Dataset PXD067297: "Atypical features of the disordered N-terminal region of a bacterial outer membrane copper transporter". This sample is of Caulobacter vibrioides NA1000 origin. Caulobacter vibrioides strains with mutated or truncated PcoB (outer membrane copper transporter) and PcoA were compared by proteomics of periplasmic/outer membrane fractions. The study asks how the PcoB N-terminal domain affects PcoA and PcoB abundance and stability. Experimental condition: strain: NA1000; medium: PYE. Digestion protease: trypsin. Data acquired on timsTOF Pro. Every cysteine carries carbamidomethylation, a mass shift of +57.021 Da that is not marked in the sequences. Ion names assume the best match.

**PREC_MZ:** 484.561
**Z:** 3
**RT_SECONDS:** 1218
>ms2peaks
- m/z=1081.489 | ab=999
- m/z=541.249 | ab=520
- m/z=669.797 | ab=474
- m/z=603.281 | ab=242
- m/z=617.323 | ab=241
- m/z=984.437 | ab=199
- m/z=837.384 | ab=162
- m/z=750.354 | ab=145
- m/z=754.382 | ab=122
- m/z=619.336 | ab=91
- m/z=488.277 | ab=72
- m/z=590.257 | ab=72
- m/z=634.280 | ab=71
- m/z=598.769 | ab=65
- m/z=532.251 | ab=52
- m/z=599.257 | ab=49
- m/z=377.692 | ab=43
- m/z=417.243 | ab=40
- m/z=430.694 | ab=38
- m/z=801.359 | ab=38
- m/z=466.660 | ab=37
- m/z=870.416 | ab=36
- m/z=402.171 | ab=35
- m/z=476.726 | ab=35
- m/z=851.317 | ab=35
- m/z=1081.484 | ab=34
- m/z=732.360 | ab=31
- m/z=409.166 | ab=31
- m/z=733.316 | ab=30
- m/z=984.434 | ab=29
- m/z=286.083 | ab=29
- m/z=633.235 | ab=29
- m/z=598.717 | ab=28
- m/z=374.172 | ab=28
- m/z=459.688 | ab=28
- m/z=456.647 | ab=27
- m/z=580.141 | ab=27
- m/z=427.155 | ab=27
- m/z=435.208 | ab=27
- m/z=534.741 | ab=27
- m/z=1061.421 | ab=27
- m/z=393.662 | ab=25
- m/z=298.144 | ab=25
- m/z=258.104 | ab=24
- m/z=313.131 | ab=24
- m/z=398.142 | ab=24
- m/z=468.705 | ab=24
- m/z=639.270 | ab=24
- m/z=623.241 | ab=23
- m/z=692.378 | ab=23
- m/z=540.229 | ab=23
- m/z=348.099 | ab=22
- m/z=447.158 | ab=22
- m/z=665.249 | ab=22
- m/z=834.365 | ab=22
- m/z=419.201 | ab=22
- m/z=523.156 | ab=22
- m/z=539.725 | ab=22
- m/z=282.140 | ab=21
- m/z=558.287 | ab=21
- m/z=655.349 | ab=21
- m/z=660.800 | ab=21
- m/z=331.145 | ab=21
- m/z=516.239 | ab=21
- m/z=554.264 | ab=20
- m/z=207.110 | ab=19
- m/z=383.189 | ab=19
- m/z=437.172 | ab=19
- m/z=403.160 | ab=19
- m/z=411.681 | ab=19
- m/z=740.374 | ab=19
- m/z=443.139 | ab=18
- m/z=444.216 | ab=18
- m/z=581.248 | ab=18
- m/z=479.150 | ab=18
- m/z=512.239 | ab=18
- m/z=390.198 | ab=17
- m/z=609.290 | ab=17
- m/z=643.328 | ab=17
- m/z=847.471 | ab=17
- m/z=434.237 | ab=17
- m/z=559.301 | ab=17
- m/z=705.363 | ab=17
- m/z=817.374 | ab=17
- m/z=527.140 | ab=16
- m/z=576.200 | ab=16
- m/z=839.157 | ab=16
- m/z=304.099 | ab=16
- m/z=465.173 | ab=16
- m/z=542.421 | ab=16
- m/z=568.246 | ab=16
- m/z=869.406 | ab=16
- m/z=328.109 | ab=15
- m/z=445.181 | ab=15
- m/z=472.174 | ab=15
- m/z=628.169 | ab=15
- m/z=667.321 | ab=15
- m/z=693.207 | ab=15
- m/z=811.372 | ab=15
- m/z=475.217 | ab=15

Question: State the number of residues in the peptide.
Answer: Residue count: 13.

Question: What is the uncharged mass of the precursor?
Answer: Neutral mass: 1450.661 Da; formula: (m/z − 1.00728) × 3.

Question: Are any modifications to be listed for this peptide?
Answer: No modifications to list.

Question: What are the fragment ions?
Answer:
* 417.243 = y(3)
* 488.277 = y(4)
* 617.323 = y(5)
* 754.382 = y(6)
* 377.692 = y(6)(2+)
* 869.406 = y(7)
* 435.208 = y(7)(2+)
* 984.437 = y(8)
* 1081.489 = y(9)
* 541.249 = y(9)(2+)
* 598.769 = y(10)(2+)
* 634.280 = y(11)(2+)
* 669.797 = y(12)(2+)
* 660.800 = y(12)-H2O(2+)
* 443.139 = int(DPDD)
* 465.173 = int(PDDH)
* 665.249 = int(PDDHEA)

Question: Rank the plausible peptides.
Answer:
1) LAADPDDHEARLE | 99%

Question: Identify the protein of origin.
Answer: Thioredoxin (CCNA_00109, A0A0H3C5Z7), residues 223 to 235.